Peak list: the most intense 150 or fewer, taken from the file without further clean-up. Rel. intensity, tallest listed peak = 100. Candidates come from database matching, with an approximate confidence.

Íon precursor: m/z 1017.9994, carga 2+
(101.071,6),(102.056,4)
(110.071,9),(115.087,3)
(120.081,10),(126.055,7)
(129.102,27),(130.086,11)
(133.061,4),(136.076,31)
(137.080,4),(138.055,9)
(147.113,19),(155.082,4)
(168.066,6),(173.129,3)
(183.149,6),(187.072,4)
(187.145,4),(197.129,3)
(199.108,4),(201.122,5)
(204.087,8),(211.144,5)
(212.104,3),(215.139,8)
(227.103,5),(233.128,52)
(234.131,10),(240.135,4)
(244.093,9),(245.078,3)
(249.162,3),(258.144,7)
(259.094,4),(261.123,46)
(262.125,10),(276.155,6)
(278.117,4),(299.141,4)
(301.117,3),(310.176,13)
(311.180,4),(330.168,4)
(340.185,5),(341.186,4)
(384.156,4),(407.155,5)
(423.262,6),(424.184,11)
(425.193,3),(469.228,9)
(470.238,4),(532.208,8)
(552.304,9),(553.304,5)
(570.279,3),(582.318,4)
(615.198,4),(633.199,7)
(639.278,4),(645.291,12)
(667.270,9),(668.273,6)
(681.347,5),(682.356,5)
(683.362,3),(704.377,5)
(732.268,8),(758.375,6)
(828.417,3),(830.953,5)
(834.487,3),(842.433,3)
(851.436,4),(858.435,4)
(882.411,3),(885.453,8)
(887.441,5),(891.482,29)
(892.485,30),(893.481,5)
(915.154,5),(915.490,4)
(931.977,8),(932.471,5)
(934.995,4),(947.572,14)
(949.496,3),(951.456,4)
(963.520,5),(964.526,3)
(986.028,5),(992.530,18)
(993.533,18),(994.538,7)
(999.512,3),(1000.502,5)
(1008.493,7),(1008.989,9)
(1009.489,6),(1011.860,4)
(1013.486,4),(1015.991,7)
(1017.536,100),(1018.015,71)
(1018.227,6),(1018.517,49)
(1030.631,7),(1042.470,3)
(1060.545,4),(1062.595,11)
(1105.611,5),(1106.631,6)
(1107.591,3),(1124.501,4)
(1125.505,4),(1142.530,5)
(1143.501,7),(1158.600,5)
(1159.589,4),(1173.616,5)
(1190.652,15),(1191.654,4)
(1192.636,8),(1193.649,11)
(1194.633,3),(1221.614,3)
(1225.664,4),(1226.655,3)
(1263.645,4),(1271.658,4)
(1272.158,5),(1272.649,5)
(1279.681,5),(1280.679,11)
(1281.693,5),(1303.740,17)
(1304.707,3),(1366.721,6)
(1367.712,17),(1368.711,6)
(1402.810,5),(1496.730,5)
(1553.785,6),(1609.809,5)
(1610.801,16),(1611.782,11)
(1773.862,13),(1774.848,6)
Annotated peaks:
* 101.071 = imm. Q
* 102.056 = imm. E
* 120.081 = imm. F
* 129.102 = y1-H2O
* 130.086 = y1-NH3
* 147.113 = y1
* 258.144 = y2-H2O
* 276.155 = y2
* 633.199 = b6
* 732.268 = b7
* 830.953 = y14 2+
* 931.977 = y16 2+
* 932.471 = y16 2+ iso1
* 947.572 = y8
* 1008.989 = parent-H2O 2+
* 1009.489 = parent-H2O 2+ iso1
* 1062.595 = y9
* 1173.616 = y10-NH3
* 1190.652 = y10
* 1191.654 = y10 iso1
* 1303.740 = y11
* 1402.810 = y12
First choice: GDSDEEVIQDGVRVFIEK
Estimated confidence: near certain
PTMs: none
Theoretical neutral mass: 2033.9906 Da
Error: -3.1 ppm
Intensity explained: 16%
Bonds covered: 9 of 17
Observed mass: 2033.984 Da
Stretches of unproven order: G1-D2, S3-D4, G11-I16

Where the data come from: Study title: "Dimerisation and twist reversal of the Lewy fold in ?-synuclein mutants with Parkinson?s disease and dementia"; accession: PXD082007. The sample was taken from Homo sapiens. Experimental condition: material: brain; extract: sarkosyl-insoluble fraction; method: label-free LC-MS/MS, Q Exactive Plus. Digestion was done with trypsin. The experiment used HCD for fragmentation.